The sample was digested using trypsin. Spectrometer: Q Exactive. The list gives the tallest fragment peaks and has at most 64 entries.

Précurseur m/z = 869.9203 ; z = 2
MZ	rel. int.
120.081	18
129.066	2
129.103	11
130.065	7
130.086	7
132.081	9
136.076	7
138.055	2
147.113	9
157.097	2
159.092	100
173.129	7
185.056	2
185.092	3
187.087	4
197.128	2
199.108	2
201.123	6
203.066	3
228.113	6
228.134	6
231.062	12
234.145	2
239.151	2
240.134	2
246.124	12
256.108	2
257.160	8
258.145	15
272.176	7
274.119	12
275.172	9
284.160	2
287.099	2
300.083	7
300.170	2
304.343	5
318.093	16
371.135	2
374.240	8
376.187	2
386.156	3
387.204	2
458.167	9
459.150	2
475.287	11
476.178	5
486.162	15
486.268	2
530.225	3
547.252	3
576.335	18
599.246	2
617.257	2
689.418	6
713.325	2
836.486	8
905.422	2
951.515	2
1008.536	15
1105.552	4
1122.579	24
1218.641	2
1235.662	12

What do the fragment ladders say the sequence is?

The precursor ion at m/z 869.9203 carries charge 2+, so its neutral mass is 1737.826 Da.

Series: y; read from: C-terminus; start: water plus a proton (19.018):
y1 147.113: +128.095 = K
y2 275.172: +128.059 = Q
y3 374.240: +99.068 = V
y4 475.287: +101.047 = T
y5 576.335: +101.048 = T
y6 689.418: +113.083 = L/I
y7 836.486: +147.068 = F
y8 951.515: +115.029 = D
y9 1008.536: +57.021 = G
y10 1122.579: +114.043 = N
y11 1235.662: +113.083 = L/I
Remainder from the last y ion to MH+: 503.17 = residues left unassigned

b series (read from the N-terminus; start 1.007, a proton):
b2 231.062: +230.055 = a mass that would fit D + D
b3 318.093: +87.031 = S
b5 617.257: +299.164 = a gap consistent with L/I + W

b 318.093 plus y 1235.662 differs from the neutral mass plus two protons by 186.09 = W

So far the sequence reads [230.055 Da]SWLNGDFLTTVQK, with masses in place of the unread parts. Leu and Ile weigh the same, so both are written L.

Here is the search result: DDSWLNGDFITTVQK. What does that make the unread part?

Gap 230.055 -> DD (230.054)
The peptide's calculated mass is 1737.821 Da.

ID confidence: secure, 99%
Matched peaks:
120.081	imm. F
129.103	y1-H2O
130.086	y1-NH3
147.113	y1
159.092	imm. W
173.129	int TV-CO
201.123	int TV
203.066	a2
228.134	int LN
231.062	b2
246.124	int SW-CO
256.108	int SW-H2O
257.160	y2-H2O
258.145	y2-NH3
272.176	int WL-CO
274.119	int SW
275.172	y2
287.099	int NGD
300.083	b3-H2O
300.170	int WL
318.093	b3
374.240	y3
376.187	int DFI
387.204	int SWL
475.287	y4
486.162	b4-H2O
576.335	y5
599.246	b5-H2O
617.257	b5
689.418	y6
836.486	y7
951.515	y8
1008.536	y9
1105.552	y10-NH3
1122.579	y10
1218.641	y11-NH3
1235.662	y11